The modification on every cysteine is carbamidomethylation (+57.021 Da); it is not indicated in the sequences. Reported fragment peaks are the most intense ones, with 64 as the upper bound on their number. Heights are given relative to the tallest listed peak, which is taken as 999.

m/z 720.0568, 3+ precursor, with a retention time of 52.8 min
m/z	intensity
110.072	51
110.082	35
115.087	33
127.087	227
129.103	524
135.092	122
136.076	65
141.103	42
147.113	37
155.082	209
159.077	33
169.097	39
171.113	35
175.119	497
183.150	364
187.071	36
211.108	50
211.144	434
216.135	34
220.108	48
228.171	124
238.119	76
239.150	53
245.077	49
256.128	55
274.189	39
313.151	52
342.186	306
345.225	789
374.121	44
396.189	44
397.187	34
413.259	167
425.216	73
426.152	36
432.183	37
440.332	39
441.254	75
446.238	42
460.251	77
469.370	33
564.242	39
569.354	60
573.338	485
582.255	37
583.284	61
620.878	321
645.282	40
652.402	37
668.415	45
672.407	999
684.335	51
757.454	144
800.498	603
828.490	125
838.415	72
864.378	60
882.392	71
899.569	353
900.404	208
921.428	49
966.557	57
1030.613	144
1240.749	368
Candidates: {"PTGTGESKCPLMVKVLDAVR": "90%"}
Modified residues: only the fixed ones; Formula: C92H160N26O29S2; Theoretical neutral mass: 2157.1286 Da; Error: +9.2 ppm; Share of listed intensity explained: 67%; Bond coverage: 11 of 19; From protein: Transthyretin (TTR, P02766); Taxon: Homo sapiens
Peak identities:
110.072	51	unknown
110.082	35	unknown
115.087	33	unknown
127.087	227	unknown
129.103	524	unknown
135.092	122	unknown
136.076	65	unknown
141.103	42	unknown
147.113	37	unknown
155.082	209	unknown
159.077	33	int TG
169.097	39	unknown
171.113	35	a2
175.119	497	y1
183.150	364	int PL-CO
187.071	36	int GE
211.108	50	unknown
211.144	434	int PL
216.135	34	int SK
220.108	48	unknown
228.171	124	int VK
238.119	76	b3-H2O
239.150	53	unknown
245.077	49	unknown
256.128	55	b3
274.189	39	y2
313.151	52	unknown
342.186	306	int PLM
345.225	789	y3
374.121	44	unknown
396.189	44	b5-H2O
397.187	34	unknown
413.259	167	unknown
425.216	73	unknown
426.152	36	unknown
432.183	37	unknown
440.332	39	unknown
441.254	75	int PLMV
446.238	42	unknown
460.251	77	y4
469.370	33	unknown
564.242	39	unknown
569.354	60	int PLMVK
573.338	485	y5
582.255	37	unknown
583.284	61	unknown
620.878	321	y11^2
645.282	40	unknown
652.402	37	unknown
668.415	45	int PLMVKV
672.407	999	y6
684.335	51	unknown
757.454	144	unknown
800.498	603	y7
828.490	125	unknown
838.415	72	unknown
864.378	60	unknown
882.392	71	unknown
899.569	353	y8
900.404	208	unknown
921.428	49	unknown
966.557	57	unknown
1030.613	144	y9
1240.749	368	y11

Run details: Organism(s): Homo sapiens. Fragmentation technique: HCD.